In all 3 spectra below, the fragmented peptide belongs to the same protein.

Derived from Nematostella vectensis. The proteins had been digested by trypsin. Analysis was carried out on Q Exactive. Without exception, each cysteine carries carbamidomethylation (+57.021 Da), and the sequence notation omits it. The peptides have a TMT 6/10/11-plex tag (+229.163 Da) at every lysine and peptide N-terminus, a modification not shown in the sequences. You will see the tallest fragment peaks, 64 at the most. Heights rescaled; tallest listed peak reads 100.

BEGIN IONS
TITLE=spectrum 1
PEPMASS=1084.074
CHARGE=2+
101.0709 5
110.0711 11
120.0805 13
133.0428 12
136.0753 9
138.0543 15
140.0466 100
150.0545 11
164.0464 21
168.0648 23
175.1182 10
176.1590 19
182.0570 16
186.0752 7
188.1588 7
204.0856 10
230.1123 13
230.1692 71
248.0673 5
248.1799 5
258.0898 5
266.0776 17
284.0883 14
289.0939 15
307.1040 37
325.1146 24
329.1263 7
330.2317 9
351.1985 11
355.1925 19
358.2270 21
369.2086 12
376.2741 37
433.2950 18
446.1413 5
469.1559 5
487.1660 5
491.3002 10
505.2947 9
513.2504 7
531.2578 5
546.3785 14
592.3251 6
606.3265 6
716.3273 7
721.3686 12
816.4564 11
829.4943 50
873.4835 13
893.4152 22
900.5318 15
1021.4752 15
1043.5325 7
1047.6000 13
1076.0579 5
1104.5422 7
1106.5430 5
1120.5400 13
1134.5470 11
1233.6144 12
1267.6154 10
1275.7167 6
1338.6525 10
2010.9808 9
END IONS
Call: QFSEGDQVFAPGELGK
How sure: 99%
Assigned peaks: 376.2741 = y1, 433.2950 = y2, 546.3785 = y3, 829.4943 = y6, 900.5318 = y7, 1047.6000 = y8, 358.2270 = b1, 505.2947 = b2, 592.3251 = b3, 721.3686 = b4, 893.4152 = b6, 1021.4752 = b7, 1120.5400 = b8, 1267.6154 = b9, 1338.6525 = b10, 330.2317 = a1, 101.0709 = immonium Q, 120.0805 = immonium F, 230.1692 = whole tag

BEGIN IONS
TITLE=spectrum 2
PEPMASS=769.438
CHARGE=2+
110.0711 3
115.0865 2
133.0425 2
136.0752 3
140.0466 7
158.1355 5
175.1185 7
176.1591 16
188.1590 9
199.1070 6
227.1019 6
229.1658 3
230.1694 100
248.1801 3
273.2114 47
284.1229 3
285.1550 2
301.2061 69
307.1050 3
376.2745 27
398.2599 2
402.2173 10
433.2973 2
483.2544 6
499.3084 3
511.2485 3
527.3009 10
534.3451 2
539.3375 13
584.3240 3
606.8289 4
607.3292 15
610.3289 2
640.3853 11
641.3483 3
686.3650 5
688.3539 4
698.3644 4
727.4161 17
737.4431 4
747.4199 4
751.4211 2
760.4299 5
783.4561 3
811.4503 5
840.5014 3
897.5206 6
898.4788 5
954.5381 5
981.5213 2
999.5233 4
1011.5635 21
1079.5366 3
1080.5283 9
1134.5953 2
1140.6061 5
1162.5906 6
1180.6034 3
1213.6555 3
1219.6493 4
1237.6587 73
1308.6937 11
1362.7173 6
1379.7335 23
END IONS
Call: APEGGGLSTYK
How sure: 99%
Assigned peaks: 376.2745 = y1, 539.3375 = y2, 640.3853 = y3, 727.4161 = y4, 840.5014 = y5, 897.5206 = y6, 954.5381 = y7, 1011.5635 = y8, 1140.6061 = y9, 1237.6587 = y10, 301.2061 = b1, 398.2599 = b2, 527.3009 = b3, 584.3240 = b4, 641.3483 = b5, 698.3644 = b6, 811.4503 = b7, 898.4788 = b8, 999.5233 = b9, 1162.5906 = b10, 1219.6493 = y10-H2O, 610.3289 = y10-H2O++, 981.5213 = b9-H2O, 273.2114 = a1, 499.3084 = a3, 783.4561 = a7, 1134.5953 = a10, 760.4299 = parent-H2O++, 199.1070 = internal PE-CO, 227.1019 = internal PE, 284.1229 = internal PEG, 285.1550 = internal GGGL, 511.2485 = internal PEGGGL, 136.0752 = immonium Y, 230.1694 = whole tag

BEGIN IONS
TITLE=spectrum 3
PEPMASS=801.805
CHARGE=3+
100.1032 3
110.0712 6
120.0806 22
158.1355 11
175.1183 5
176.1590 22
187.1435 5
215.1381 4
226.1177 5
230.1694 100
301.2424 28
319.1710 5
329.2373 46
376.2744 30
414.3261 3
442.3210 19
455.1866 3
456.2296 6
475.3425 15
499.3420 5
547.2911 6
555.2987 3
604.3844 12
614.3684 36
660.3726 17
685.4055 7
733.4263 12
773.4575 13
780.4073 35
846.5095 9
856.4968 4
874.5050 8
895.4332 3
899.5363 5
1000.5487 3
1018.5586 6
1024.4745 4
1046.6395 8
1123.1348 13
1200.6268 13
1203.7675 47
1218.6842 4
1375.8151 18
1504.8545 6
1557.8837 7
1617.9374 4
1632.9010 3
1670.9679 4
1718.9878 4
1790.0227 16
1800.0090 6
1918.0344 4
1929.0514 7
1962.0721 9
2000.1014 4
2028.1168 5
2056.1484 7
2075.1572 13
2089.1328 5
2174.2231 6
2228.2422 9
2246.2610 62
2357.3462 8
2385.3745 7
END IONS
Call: VLGDATLEGDKLEEVK
How sure: 99%
Assigned peaks: 376.2744 = y1, 475.3425 = y2, 604.3844 = y3, 733.4263 = y4, 846.5095 = y5, 1203.7675 = y6, 1375.8151 = y8, 1504.8545 = y9, 1617.9374 = y10, 1718.9878 = y11, 1790.0227 = y12, 1962.0721 = y14, 2075.1572 = y15, 329.2373 = b1, 442.3210 = b2, 499.3420 = b3, 614.3684 = b4, 685.4055 = b5, 899.5363 = b7, 1200.6268 = b10, 1557.8837 = b11, 1670.9679 = b12, 1800.0090 = b13, 1929.0514 = b14, 2028.1168 = b15, 301.2424 = a1, 414.3261 = a2, 187.1435 = internal TL-CO, 215.1381 = internal TL, 230.1694 = whole tag

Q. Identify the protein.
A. Proteasome-associated protein ECM29 homolog (NEMVEDRAFT_v1g100515, A7S164).